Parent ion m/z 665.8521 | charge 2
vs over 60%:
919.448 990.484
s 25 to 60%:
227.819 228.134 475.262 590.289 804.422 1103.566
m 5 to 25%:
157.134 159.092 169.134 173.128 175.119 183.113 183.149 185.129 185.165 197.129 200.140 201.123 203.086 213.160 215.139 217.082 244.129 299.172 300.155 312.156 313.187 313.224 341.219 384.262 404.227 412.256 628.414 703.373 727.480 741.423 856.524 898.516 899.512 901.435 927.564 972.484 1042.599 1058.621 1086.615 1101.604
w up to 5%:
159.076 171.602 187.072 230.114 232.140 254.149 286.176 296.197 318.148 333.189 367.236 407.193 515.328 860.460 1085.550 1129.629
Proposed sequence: AGVLADTLDAATGR
ID confidence: near certain, 99%
Not ruled out: none
Mods: none; Formula: C55H95N17O21; Theoretical neutral mass: 1329.6888 Da; Precursor mass error: +0.6 ppm; Neutral mass: 1329.690 Da
Marked peaks:
- y10, 990.484
- y9, 919.448
- b3, 228.134
- y8, 804.422
- y11, 1103.566
- y5, 475.262
- y6, 590.289
- internal AAT, 244.129
- y7, 703.373
- y1, 175.119
- internal LA, 185.129
- a4, 313.224
- y4, 404.227
- internal VL-CO, 185.165
- internal LA-CO, 157.134
- internal TL-H2O, 197.129
- b4, 341.219
- a3, 200.140
- internal TL, 215.139
- internal VL, 213.160
- b5, 412.256
- y9-H2O, 901.435
- internal DT, 217.082
- a5, 384.262
- internal LAD, 300.155
- internal TG, 159.076
- y2, 232.140
- internal AD, 187.072
- internal ATG, 230.114
- y11-H2O, 1085.550
- y3, 333.189
Further peaks fit a co-eluting peptide: LSSNAEVLIVGAR [z=2] - b2 201.123, y5 515.328, y6 628.414, y7 727.480, y8 856.524, y9 927.564

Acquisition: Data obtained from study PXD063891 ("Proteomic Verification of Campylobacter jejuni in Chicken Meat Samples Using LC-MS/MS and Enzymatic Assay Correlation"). The proteins underwent trypsin digestion. The data come from Orbitrap Exploris 240.